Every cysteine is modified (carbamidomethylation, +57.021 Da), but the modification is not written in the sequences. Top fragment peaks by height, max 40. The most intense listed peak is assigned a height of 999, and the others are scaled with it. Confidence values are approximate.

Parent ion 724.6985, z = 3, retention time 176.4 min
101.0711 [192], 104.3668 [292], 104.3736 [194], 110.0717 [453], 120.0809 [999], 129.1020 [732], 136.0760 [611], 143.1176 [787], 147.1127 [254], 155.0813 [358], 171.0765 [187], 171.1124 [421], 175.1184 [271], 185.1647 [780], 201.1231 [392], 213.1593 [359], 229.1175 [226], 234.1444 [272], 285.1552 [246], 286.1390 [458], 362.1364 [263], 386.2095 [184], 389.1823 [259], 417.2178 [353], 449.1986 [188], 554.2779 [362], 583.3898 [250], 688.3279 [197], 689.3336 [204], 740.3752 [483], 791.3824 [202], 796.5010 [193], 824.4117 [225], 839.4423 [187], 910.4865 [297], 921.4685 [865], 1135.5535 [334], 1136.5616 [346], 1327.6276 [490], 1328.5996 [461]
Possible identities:
1) IVN(deam)GLYAIGECAAVSVHGANR	70%
Precursor neutral mass: 2171.074 Da
Fragment assignments:
110.0717	imm(H)
136.0760	imm(Y)
175.1184	y1
185.1647	a2
213.1593	b2
286.1390	int N(deam)GL
417.2178	y4
449.1986	int N(deam)GLY
554.2779	y5
740.3752	y7
839.4423	y8
910.4865	y9
1327.6276	y13

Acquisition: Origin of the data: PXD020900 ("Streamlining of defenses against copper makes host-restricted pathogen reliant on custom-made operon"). Source organism: Bordetella bronchiseptica. Experimental condition: material: cells; medium: Stainer-Scholte medium. Enzyme used for proteolysis: trypsin. Acquisition was done on Q Exactive.